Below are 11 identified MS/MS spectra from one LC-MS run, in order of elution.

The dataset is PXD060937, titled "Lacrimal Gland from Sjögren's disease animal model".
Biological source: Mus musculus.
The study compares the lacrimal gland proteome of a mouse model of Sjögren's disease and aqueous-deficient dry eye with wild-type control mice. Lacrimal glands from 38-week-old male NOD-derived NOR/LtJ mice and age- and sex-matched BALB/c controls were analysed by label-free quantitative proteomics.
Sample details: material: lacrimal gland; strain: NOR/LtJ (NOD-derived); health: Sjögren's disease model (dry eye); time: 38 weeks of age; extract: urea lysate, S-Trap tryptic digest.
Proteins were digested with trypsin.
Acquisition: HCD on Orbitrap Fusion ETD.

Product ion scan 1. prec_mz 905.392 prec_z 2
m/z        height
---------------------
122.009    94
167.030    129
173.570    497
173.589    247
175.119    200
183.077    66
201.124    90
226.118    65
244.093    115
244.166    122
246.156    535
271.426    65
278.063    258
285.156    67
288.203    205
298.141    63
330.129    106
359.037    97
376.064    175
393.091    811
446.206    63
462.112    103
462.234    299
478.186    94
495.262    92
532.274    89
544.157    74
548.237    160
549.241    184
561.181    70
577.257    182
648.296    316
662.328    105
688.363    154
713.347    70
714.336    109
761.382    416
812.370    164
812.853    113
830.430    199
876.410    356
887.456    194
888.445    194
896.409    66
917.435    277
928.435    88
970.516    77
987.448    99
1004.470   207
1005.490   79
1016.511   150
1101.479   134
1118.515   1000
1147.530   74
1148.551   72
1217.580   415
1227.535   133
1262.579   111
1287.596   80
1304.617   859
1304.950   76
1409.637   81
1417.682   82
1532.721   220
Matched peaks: 122.009 = a1, 175.119 = y1, 201.124 = int(LS), 244.093 = int(QD), 246.156 = y2, 278.063 = b2, 376.064 = b3-NH3, 393.091 = b3, 462.234 = y4, 577.257 = y5, 648.296 = y6, 761.382 = y7, 876.410 = y8, 987.448 = y9-NH3, 1004.470 = y9, 1101.479 = y10-NH3, 1118.515 = y10, 1217.580 = y11, 1287.596 = y12-NH3, 1304.617 = y12, 1417.682 = y13, 1532.721 = y14
Peptide matches:
1. C[+45.9877]QDLSVNQDLADTDAR, 0.99

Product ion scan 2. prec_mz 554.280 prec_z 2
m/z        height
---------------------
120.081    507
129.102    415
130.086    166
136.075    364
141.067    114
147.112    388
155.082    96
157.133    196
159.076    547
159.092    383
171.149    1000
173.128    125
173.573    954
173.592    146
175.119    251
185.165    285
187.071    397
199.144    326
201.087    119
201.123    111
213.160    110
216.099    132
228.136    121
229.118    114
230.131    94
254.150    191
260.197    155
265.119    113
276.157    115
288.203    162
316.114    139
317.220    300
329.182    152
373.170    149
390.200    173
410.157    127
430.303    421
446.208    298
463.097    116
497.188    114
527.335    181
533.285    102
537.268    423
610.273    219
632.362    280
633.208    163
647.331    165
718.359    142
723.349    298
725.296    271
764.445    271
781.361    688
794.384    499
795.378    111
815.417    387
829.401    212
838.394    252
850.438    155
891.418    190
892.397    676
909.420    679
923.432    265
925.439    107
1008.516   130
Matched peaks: 129.102 = y1-H2O, 130.086 = y1-NH3, 147.112 = y1, 171.149 = a2, 199.144 = b2, 260.197 = y2, 317.220 = y3, 373.170 = int(SDLG), 430.303 = y4, 446.208 = y8-H2O++, 632.362 = y6, 781.361 = y7, 891.418 = y8-H2O, 892.397 = y8-NH3, 909.420 = y8
Peptide matches:
1. VVQC[+45.9877]SDLGLK, 0.99

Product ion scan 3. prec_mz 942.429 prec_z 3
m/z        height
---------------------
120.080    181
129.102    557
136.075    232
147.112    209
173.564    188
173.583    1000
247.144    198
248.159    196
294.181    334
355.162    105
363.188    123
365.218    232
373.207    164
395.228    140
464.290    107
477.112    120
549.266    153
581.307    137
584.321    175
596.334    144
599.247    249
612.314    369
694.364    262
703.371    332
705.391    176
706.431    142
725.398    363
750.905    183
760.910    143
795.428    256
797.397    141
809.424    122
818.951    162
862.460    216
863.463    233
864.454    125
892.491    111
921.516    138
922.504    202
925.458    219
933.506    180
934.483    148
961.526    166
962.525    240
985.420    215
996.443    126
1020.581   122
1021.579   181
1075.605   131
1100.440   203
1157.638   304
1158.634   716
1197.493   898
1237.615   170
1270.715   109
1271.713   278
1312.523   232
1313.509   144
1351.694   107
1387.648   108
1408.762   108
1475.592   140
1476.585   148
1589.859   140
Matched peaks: 120.080 = imm. F, 129.102 = y1-H2O, 136.075 = imm. Y, 147.112 = y1, 294.181 = y2, 355.162 = int(PEGA), 464.290 = y4, 477.112 = int(DPDC[+45.9877]), 596.334 = b6, 599.247 = y10++, 703.371 = y6-H2O, 933.506 = b9-H2O, 934.483 = b9-NH3, 985.420 = y8, 1100.440 = y9, 1197.493 = y10, 1237.615 = b12, 1312.523 = y11, 1475.592 = y12, 1476.585 = y12 isotope
Peptide matches:
1. IKPEGAIQNNDGLYDPDC[+45.9877]DEQGLFK, 0.90

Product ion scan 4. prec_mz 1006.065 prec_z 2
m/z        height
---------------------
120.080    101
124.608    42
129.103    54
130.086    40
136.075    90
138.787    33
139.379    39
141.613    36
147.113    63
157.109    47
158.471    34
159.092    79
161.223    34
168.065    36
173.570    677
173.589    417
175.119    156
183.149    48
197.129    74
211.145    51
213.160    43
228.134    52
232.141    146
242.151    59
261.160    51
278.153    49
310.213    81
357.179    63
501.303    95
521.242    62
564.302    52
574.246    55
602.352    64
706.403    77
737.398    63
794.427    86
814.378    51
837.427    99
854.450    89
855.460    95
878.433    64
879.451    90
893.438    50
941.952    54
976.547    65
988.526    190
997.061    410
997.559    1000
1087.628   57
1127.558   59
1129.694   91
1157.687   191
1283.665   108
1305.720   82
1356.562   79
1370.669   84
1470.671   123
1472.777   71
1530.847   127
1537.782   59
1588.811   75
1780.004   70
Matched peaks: 157.109 = y1-H2O, 159.092 = imm. W, 175.119 = y1, 232.141 = y2, 706.403 = b6, 837.427 = y7-NH3, 854.450 = y7, 855.460 = y7 isotope, 997.061 = parent-H2O++, 997.559 = parent-NH3++, 1157.687 = b11, 1305.720 = y12, 1530.847 = y14, 1780.004 = b16
Peptide matches:
1. RPNLPQPGILAPPWLEGR, 0.90

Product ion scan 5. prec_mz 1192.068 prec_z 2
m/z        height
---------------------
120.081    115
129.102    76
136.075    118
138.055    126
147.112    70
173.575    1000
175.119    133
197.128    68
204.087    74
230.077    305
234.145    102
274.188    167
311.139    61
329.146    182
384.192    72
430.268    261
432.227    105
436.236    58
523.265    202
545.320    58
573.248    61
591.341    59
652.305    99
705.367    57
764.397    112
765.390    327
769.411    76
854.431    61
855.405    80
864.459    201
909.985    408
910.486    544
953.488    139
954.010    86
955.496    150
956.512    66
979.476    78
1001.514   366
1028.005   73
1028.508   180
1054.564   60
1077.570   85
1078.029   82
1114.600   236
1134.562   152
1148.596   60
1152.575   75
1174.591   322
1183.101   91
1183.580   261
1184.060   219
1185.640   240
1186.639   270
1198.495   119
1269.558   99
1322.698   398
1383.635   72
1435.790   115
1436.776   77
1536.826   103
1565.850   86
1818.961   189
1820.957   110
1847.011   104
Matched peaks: 120.081 = imm. F, 175.119 = y1, 230.077 = b2, 311.139 = b3-H2O, 329.146 = b3, 436.236 = y4, 523.265 = y5, 652.305 = y6, 765.390 = y7, 864.459 = y8, 909.985 = y18++, 910.486 = y18++ isotope, 953.488 = y19++, 1001.514 = y9, 1028.005 = y20++, 1114.600 = y10, 1134.562 = y22++, 1185.640 = y11, 1186.639 = y11 isotope, 1198.495 = b12, 1269.558 = b13, 1322.698 = y12, 1435.790 = y13, 1536.826 = y14, 1818.961 = y18
Peptide matches:
1. DNVC[+45.9877]SPGGATIHALHVLESGGFR, 0.99

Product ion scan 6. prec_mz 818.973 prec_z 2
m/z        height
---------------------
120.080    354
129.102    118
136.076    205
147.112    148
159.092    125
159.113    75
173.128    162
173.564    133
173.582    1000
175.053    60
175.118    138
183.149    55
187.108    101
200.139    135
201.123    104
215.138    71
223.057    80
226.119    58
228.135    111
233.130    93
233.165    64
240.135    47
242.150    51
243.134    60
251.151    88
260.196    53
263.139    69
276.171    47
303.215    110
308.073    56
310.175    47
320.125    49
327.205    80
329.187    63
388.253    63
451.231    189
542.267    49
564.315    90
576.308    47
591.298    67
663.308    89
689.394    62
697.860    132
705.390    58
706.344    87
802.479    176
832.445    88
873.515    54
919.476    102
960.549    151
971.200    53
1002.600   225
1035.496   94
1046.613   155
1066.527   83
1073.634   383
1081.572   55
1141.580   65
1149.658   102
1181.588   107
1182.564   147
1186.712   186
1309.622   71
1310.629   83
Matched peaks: 175.118 = y1, 187.108 = a2, 451.231 = b4, 564.315 = b5, 802.479 = y7, 873.515 = y8, 960.549 = y9, 1073.634 = y10, 1186.712 = y11
Peptide matches:
1. DVVHILSAATQTLLR, 0.90

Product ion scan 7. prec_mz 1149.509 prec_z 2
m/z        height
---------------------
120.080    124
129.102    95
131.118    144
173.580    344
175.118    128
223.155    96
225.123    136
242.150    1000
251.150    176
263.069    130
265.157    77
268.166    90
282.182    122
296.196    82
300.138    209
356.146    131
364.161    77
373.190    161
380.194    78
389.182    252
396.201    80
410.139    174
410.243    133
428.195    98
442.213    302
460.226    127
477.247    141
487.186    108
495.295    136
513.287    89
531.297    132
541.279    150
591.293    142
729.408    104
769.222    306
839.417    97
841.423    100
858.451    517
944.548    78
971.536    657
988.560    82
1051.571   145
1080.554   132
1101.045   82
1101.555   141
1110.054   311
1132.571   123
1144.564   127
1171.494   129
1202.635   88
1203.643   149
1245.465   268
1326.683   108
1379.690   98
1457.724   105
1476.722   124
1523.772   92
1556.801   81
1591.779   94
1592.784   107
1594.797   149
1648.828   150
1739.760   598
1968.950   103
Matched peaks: 225.123 = b2-NH3, 242.150 = b2, 268.166 = int(PGI), 356.146 = int(PEE), 364.161 = int(PHE), 373.190 = b3, 380.194 = int(HEI), 442.213 = b4-H2O, 460.226 = b4, 477.247 = int(PHEI), 487.186 = int(PEEM), 495.295 = int(PGILN), 541.279 = b5-H2O, 769.222 = y6, 1245.465 = y10, 1739.760 = y15
Peptide matches:
1. LQMSVPGILNPHEIPEEMC[+45.9877]D, 0.90

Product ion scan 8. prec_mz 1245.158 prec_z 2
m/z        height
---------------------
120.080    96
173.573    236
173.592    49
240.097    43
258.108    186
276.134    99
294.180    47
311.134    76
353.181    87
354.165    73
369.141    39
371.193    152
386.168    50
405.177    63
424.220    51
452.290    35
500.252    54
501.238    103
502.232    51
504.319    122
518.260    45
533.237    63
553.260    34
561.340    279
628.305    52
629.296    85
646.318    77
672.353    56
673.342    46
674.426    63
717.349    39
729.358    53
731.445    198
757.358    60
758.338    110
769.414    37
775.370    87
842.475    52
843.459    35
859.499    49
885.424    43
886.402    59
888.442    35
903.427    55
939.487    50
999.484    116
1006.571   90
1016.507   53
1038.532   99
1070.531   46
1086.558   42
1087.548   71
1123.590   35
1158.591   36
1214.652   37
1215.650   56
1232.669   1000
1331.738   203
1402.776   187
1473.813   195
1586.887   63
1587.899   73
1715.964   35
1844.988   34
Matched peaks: 120.080 = imm. F, 240.097 = b2-H2O, 258.108 = b2, 276.134 = int(FQ), 294.180 = y2, 353.181 = b3-H2O, 354.165 = b3-NH3, 371.193 = b3, 386.168 = int(QEQ), 405.177 = int(FQE), 500.252 = b4-H2O, 501.238 = b4-NH3, 502.232 = int(PEFQ), 504.319 = y4, 518.260 = b4, 533.237 = int(FQEQ), 561.340 = y5, 628.305 = b5-H2O, 629.296 = b5-NH3, 646.318 = b5, 674.426 = y6, 731.445 = y7, 757.358 = b6-H2O, 758.338 = b6-NH3, 775.370 = b6, 842.475 = y8-NH3, 859.499 = y8, 885.424 = b7-H2O, 886.402 = b7-NH3, 903.427 = b7, 999.484 = b8-NH3, 1006.571 = y9, 1016.507 = b8, 1070.531 = b9-NH3, 1087.548 = b9, 1158.591 = b10, 1214.652 = y11-H2O, 1215.650 = y11-NH3, 1232.669 = y11, 1331.738 = y12, 1402.776 = y13, 1473.813 = y14, 1586.887 = y15, 1587.899 = y15 isotope
Peptide matches:
1. QEIFQEQLAAVPEFQGLGPLFK, 0.99

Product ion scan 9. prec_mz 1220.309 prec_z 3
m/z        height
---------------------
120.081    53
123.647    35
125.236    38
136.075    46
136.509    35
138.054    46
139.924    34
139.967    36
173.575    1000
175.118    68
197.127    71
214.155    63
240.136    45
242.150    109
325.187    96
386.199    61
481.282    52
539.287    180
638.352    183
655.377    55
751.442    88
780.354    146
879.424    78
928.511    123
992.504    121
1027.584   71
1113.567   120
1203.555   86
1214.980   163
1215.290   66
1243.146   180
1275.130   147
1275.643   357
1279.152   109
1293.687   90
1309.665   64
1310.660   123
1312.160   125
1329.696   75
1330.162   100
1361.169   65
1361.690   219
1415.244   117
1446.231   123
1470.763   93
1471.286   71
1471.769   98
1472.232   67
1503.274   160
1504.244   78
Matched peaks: 136.075 = imm. Y, 175.118 = y1, 214.155 = a2, 242.150 = b2, 325.187 = int(PVQ), 386.199 = b4, 481.282 = b5-H2O, 539.287 = b6-NH3, 638.352 = b7-NH3, 655.377 = b7, 751.442 = b8-NH3, 780.354 = y6, 879.424 = y7, 928.511 = y8-CH4SO, 992.504 = y8, 1275.130 = y23++, 1275.643 = y23++ isotope, 1310.660 = y24++, 1361.169 = y25++, 1446.231 = y27++, 1470.763 = y12, 1471.769 = y12 isotope
Peptide matches:
1. QLGSLGVLGITAPVQYGGSGLGYLEHVLVM[+15.9949]EEISR, 0.90

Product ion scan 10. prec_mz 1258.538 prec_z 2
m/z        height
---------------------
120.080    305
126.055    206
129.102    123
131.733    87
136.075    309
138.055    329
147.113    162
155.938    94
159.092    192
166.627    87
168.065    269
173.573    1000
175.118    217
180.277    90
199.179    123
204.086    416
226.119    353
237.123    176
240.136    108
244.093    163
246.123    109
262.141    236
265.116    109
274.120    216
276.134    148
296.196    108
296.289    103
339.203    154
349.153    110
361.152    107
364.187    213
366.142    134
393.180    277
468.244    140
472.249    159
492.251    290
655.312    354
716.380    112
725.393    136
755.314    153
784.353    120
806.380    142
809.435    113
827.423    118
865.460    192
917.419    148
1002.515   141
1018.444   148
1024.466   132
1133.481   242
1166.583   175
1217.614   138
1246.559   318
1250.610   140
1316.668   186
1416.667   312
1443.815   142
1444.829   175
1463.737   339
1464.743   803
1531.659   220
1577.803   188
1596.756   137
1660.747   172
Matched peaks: 120.080 = imm. F, 129.102 = y1-H2O, 136.075 = imm. Y, 147.113 = y1, 159.092 = imm. W, 246.123 = a2, 262.141 = y2, 274.120 = b2, 349.153 = int(YGQ), 361.152 = b3, 393.180 = y3, 492.251 = y4, 655.312 = y5, 1018.444 = y8, 1133.481 = y9, 1246.559 = y10, 1416.667 = y12, 1531.659 = y13, 1660.747 = y14
Peptide matches:
1. SWSYGQFEDGILDTC[+45.9877]LYVMDK, 0.99

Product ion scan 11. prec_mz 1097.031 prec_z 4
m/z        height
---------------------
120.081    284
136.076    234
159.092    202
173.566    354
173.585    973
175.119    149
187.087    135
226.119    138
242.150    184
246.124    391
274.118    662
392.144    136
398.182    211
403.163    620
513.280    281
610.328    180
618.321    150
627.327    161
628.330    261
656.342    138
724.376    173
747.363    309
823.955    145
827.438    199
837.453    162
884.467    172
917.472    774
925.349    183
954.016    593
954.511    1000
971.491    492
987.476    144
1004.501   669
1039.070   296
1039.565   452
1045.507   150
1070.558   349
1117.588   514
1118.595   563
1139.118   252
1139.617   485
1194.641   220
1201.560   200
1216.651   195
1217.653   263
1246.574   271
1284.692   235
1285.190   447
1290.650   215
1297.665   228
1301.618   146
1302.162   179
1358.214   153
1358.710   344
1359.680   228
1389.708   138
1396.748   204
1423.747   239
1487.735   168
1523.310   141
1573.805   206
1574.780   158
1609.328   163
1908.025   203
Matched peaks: 120.081 = imm. F, 136.076 = imm. Y, 159.092 = imm. W, 246.124 = a2, 274.118 = b2, 392.144 = int(FDE), 398.182 = int(PYH), 403.163 = b3, 513.280 = y5, 627.327 = y6, 724.376 = int(PYHIVN), 823.955 = y16++, 827.438 = y8, 884.467 = y9, 925.349 = b7, 954.016 = y18++, 954.511 = y18++ isotope, 971.491 = y10, 1039.070 = y20++, 1039.565 = y20++ isotope, 1070.558 = y11, 1139.118 = y22++, 1139.617 = y22++ isotope, 1194.641 = y23-NH3++, 1284.692 = y24++, 1285.190 = y24++ isotope, 1297.665 = y13, 1358.214 = y25++, 1358.710 = y25++ isotope, 1396.748 = y14
Peptide matches:
1. SWEMFDEMIATAEEFYQSLGIPYHIVNIVSGSLNHAASK, 0.90